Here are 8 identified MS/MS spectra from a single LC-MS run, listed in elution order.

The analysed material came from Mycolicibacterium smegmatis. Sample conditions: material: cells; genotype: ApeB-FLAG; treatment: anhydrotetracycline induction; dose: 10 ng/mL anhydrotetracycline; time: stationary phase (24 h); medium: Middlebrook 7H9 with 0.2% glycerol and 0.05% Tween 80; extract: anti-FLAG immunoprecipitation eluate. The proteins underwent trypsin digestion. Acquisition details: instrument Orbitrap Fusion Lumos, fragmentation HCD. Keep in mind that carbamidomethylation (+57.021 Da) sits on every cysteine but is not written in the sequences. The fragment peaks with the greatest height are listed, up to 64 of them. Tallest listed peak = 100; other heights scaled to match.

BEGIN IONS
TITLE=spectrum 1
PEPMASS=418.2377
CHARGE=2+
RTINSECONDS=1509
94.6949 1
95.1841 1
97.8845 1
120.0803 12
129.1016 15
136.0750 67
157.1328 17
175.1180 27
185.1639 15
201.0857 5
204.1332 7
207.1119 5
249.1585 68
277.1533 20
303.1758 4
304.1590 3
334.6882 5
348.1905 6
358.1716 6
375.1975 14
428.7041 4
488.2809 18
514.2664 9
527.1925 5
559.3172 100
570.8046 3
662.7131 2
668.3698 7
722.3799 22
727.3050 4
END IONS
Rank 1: LYALAER
Posterior probability: 0.99
Monoisotopic mass: 834.4600 Da
Ion assignments: 136.0750 [imm(Y)] | 175.1180 [y1] | 201.0857 [int. AE] | 249.1585 [a2] | 277.1533 [b2] | 304.1590 [y2] | 348.1905 [b3] | 358.1716 [y3-17] | 375.1975 [y3] | 488.2809 [y4] | 559.3172 [y5] | 722.3799 [y6]

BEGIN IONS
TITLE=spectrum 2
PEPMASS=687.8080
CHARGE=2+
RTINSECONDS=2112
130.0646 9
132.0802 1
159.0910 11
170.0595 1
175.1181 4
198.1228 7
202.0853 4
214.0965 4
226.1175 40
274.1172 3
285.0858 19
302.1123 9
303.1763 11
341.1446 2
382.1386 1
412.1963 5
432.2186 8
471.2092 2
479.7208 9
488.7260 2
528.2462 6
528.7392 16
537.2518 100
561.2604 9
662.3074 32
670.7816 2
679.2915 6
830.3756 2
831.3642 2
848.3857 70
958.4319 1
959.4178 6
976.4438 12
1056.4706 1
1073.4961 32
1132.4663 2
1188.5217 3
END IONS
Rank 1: WDPQWTEEQR
Posterior probability: 0.99
Monoisotopic mass: 1373.6000 Da | From protein: Glycerol kinase (glpK, I7FVN6) | Residues: 475-484
Ion assignments: 159.0910 [imm(W)] | 175.1181 [y1] | 198.1228 [int. PQ-28] | 226.1175 [int. PQ] | 274.1172 [a2] | 302.1123 [b2] | 303.1763 [y2] | 341.1446 [int. DPQ] | 412.1963 [int. PQW] | 432.2186 [y3] | 479.7208 [y7-18^2] | 488.7260 [y7^2] | 528.2462 [y8-18^2] | 528.7392 [y8-17^2] | 537.2518 [y8^2] | 561.2604 [y4] | 662.3074 [y5] | 679.2915 [parent-17^2] | 830.3756 [y6-18] | 831.3642 [y6-17] | 848.3857 [y6] | 958.4319 [y7-18] | 959.4178 [y7-17] | 976.4438 [y7] | 1056.4706 [y8-17] | 1073.4961 [y8] | 1188.5217 [y9]

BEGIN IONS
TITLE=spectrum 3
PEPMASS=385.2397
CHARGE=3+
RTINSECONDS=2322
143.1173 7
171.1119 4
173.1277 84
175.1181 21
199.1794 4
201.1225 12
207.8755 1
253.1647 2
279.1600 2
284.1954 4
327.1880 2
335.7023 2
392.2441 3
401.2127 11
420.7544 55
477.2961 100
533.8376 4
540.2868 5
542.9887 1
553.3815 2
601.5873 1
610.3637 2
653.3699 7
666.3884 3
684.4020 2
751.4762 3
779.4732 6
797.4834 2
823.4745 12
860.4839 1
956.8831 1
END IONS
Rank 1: SLIGLLRPER
Posterior probability: 0.99
Monoisotopic mass: 1152.6979 Da | From protein: ABC transporter, ATP-binding protein (MSMEG_1366, A0QS64) | Residues: 49-58
Ion assignments: 143.1173 [int. IG-28] | 171.1119 [int. IG] | 173.1277 [a2] | 175.1181 [y1] | 201.1225 [b2] | 279.1600 [y4^2] | 284.1954 [int. LIG] | 327.1880 [y5-17^2] | 335.7023 [y5^2] | 392.2441 [y6^2] | 401.2127 [y3] | 420.7544 [y7^2] | 477.2961 [y8^2] | 533.8376 [y9^2] | 540.2868 [y4-17] | 653.3699 [y5-17] | 823.4745 [y7-17]

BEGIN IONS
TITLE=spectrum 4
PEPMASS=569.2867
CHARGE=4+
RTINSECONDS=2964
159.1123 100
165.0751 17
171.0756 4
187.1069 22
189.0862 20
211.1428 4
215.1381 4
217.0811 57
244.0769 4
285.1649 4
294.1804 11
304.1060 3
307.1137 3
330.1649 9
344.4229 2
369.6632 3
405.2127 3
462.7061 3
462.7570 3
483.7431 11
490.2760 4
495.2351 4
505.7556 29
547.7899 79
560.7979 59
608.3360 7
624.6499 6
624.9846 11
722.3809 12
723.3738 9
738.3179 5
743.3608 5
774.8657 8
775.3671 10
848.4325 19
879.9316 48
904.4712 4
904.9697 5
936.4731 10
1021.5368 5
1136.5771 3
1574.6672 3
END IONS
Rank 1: SVSELPIM(+15.99)HQDWLNGKEFK
Posterior probability: 0.99
Monoisotopic mass: 2273.1151 Da
Ion assignments: 159.1123 [a2] | 187.1069 [b2] | 189.0862 [int. SE-28] | 211.1428 [int. LP] | 217.0811 [int. SE] | 294.1804 [y2] | 330.1649 [int. SEL] | 405.2127 [y3-18] | 495.2351 [int. PIM(+15.99)H] | 505.7556 [b9^2] | 608.3360 [y5] | 624.6499 [y15^3] | 624.9846 [y15^3 M+1] | 722.3809 [y6] | 738.3179 [int. PIM(+15.99)HQD] | 774.8657 [y12^2] | 775.3671 [y12^2 M+1] | 879.9316 [y14^2] | 904.4712 [y15-64^2] | 904.9697 [y15-64^2 M+1] | 936.4731 [y15^2] | 1021.5368 [y8] | 1136.5771 [y9]

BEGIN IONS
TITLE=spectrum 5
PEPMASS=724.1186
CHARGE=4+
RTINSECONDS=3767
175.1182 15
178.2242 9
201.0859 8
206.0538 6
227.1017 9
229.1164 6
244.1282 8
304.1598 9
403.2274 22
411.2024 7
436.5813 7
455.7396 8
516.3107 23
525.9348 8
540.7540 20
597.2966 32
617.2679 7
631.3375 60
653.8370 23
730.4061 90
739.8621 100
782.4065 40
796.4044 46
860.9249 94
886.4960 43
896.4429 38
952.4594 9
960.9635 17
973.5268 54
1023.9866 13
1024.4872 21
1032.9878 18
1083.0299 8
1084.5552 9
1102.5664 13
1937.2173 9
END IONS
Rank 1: ERVEQTAHELLDGLEAESGVVDIVER
Posterior probability: 0.99
Monoisotopic mass: 2892.4465 Da
Ion assignments: 175.1182 [y1] | 201.0859 [int. EA] | 229.1164 [int. VE] | 244.1282 [int. SGV] | 304.1598 [y2] | 403.2274 [y3] | 516.3107 [y4] | 540.7540 [b9^2] | 597.2966 [b10^2] | 631.3375 [y5] | 653.8370 [b11^2] | 730.4061 [y6] | 739.8621 [b13^2] | 796.4044 [b14^2] | 860.9249 [b15^2] | 886.4960 [y8] | 896.4429 [b16^2] | 952.4594 [b17-17^2] | 960.9635 [b17^2] | 973.5268 [y9] | 1023.9866 [b19-18^2] | 1024.4872 [b19-18^2 M+1] | 1032.9878 [b19^2] | 1084.5552 [y10-18] | 1102.5664 [y10]

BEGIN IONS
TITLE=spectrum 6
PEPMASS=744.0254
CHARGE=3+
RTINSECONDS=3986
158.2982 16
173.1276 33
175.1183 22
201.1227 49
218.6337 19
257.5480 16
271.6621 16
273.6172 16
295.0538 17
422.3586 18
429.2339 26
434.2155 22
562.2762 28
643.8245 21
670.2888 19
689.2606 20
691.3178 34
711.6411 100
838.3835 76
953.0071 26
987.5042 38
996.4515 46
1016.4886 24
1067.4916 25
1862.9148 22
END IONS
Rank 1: TVLDVGGGPGYFASAFEQAGMR
Posterior probability: 0.90
Monoisotopic mass: 2229.0525 Da | From protein: Putative methyltransferase (A4ZHU1) | Residues: 61-82
Ion assignments: 173.1276 [a2] | 175.1183 [y1] | 201.1227 [b2] | 429.2339 [b4] | 434.2155 [y4] | 562.2762 [y5] | 691.3178 [y6] | 838.3835 [y7] | 996.4515 [y9] | 1067.4916 [y10]

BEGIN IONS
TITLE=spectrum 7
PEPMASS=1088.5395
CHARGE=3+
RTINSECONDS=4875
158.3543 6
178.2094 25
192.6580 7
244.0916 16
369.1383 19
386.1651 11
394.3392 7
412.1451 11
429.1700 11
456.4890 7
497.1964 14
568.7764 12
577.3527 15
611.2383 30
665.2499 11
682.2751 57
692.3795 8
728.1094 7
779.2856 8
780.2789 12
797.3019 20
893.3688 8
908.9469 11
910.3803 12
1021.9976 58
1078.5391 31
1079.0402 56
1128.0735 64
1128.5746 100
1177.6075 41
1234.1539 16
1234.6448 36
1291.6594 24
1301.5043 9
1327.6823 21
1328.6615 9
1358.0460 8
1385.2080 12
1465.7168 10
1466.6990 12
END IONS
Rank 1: (-17.03)-QAADQNADLVVLPEYAVFTVPTMDDRFVR
Posterior probability: 0.90
Monoisotopic mass: 3262.5969 Da | From protein: Nitrilase/cyanide hydratase and apolipoprotein N-acyltransferase (MSMEG_3347, A0QXL6) | Residues: 29-57
Ion assignments: 244.0916 [int. DQ] | 369.1383 [b4] | 386.1651 [int. AADQ] | 429.1700 [int. ADQN] | 497.1964 [b5] | 568.7764 [y9^2] | 577.3527 [y4] | 611.2383 [b6] | 665.2499 [b7-17] | 682.2751 [b7] | 692.3795 [y5] | 779.2856 [b8-18] | 780.2789 [b8-17] | 797.3019 [b8] | 908.9469 [y15^2] | 910.3803 [b9] | 1021.9976 [y17^2] | 1078.5391 [y18^2] | 1079.0402 [y18^2 M+1] | 1128.0735 [y19^2] | 1128.5746 [y19^2 M+1] | 1177.6075 [y20^2] | 1234.1539 [y21^2] | 1234.6448 [y21^2 M+1] | 1291.6594 [y22^2] | 1465.7168 [y12-18] | 1466.6990 [y12-17]

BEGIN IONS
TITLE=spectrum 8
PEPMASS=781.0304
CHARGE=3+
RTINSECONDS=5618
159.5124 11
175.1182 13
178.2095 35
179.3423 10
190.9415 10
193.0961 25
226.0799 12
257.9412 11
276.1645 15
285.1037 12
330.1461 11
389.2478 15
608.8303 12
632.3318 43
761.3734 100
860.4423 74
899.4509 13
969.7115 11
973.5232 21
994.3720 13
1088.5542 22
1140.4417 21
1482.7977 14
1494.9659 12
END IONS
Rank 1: GYNEDEVDAFLDLVENELTR
Posterior probability: 0.90
Monoisotopic mass: 2340.0758 Da | From protein: Cell wall synthesis protein Wag31 (wag31, A0R006) | Residues: 22-41
Ion assignments: 175.1182 [y1] | 193.0961 [a2] | 276.1645 [y2] | 389.2478 [y3] | 632.3318 [y5] | 761.3734 [y6] | 860.4423 [y7] | 973.5232 [y8] | 1088.5542 [y9] | 1140.4417 [b10]